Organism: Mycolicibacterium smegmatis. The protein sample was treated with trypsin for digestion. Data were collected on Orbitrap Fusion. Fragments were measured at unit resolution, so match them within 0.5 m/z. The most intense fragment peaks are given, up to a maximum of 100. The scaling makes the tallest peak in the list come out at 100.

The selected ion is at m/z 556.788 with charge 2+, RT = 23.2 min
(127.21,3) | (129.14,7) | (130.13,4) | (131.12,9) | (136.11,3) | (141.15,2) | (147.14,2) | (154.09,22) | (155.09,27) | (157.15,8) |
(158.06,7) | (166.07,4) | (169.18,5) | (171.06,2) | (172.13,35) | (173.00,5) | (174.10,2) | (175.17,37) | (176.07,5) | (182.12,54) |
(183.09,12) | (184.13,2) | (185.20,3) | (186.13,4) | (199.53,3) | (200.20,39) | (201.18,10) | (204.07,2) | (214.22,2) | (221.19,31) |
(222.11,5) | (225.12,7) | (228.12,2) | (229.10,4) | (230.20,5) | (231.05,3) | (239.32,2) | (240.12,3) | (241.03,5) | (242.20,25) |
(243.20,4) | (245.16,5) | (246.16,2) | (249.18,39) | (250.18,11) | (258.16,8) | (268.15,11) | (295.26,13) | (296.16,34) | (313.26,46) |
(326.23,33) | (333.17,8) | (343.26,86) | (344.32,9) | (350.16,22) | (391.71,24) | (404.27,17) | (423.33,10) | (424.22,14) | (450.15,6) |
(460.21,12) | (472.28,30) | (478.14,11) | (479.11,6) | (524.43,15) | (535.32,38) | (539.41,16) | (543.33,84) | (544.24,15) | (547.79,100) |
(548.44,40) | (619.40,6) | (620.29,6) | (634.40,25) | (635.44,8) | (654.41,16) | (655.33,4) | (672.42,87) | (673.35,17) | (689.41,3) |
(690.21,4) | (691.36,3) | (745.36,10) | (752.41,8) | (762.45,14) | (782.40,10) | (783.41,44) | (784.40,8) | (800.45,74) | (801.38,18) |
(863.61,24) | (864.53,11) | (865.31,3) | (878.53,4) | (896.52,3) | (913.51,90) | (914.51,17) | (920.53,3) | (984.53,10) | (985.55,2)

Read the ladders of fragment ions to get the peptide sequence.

The precursor has m/z 556.788 and charge 2+, which gives a neutral mass of 1111.561 Da.

y series from the C-terminal end, starting value H2O + H+ (19.018):
y1 175.17: +156.15 = R
y2 246.16: +70.99 = A
y3 343.26: +97.10 = P
y4 472.28: +129.02 = E
y5 543.33: +71.05 = A
y6 672.42: +129.09 = E
y7 800.45: +128.03 = K/Q
y8 913.51: +113.06 = L/I
y9 984.53: +71.02 = A
The gap from the last y ion to the whole peptide (MH+) is 128.04, which corresponds to K/Q

b-ion series, N-terminus onward, starting at 1.007 (a proton):
b2 200.20: +199.19 = possibly A + K/Q
b3 313.26: +113.06 = L/I

It matches QALQEAEPAR, which is 1111.562 Da by calculation. Note that the steps do not separate L from I or K from Q.

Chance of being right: 0.99
Peak identities: 157.15 y1-H2O, 172.13 a2, 175.17 y1, 182.12 b2-H2O, 200.20 b2, 229.10 y2-NH3, 246.16 y2, 295.26 b3-H2O, 296.16 b3-NH3, 313.26 b3, 326.23 y3-NH3, 343.26 y3, 423.33 b4-H2O, 424.22 b4-NH3, 472.28 y4, 543.33 y5, 544.24 y5 M+1, 547.79 precursor-H2O++, 654.41 y6-H2O, 672.42 y6, 673.35 y6 M+1, 752.41 b7-H2O, 782.40 y7-H2O, 800.45 y7, 801.38 y7 M+1, 896.52 y8-NH3, 913.51 y8, 914.51 y8 M+1, 920.53 b9-H2O, 984.53 y9, 985.55 y9 M+1